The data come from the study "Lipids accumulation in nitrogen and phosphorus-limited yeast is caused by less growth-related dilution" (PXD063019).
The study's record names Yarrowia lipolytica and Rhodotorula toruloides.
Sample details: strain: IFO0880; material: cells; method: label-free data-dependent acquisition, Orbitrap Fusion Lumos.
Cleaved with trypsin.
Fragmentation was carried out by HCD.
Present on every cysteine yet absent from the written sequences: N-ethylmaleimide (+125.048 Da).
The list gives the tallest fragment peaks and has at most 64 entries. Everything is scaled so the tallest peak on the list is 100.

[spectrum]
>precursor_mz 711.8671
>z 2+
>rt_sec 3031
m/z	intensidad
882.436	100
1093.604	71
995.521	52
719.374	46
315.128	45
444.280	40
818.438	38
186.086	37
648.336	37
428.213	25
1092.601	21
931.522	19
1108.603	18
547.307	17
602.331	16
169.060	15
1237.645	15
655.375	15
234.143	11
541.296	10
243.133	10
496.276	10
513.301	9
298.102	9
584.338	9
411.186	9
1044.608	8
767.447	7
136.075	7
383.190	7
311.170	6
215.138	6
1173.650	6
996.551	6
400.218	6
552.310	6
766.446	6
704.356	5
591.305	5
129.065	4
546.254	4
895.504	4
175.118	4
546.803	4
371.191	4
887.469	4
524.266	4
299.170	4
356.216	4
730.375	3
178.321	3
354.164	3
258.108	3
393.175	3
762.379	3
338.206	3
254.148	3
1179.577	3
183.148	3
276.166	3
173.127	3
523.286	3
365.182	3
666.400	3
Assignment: GQELLYAGM(+15.99)PISK
Confidence: confident
Mods: oxidation on M9; Theoretical neutral mass: 1421.7225 Da; Explained intensity: 73%; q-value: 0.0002; Residues whose order the peaks leave open: G1-Q2, G8-M9, P10-I11, S12-K13
Ions assigned: 129.065 is internal-AG | 136.075 is Y immonium | 169.060 is b2-NH3 | 186.086 is b2 | 215.138 is internal-EL-CO | 234.143 is y2 | 243.133 is internal-EL | 258.108 is internal-QE | 298.102 is b3-NH3 | 315.128 is b3 | 338.206 is internal-ELL-H2O | 356.216 is internal-ELL | 371.191 is internal-QEL | 400.218 is a4 | 411.186 is b4-NH3 | 428.213 is b4 | 444.280 is y4 | 513.301 is a5 | 523.286 is b5-H2O | 524.266 is b5-NH3 | 541.296 is b5 | 584.338 is y6-CH4SO | 648.336 is y6 | 655.375 is y7-CH4SO | 704.356 is b6 | 719.374 is y7 | 818.438 is y8-CH4SO | 882.436 is y8 | 931.522 is y9-CH4SO | 995.521 is y9 | 1044.608 is y10-CH4SO | 1108.603 is y10 | 1173.650 is y11-CH4SO | 1237.645 is y11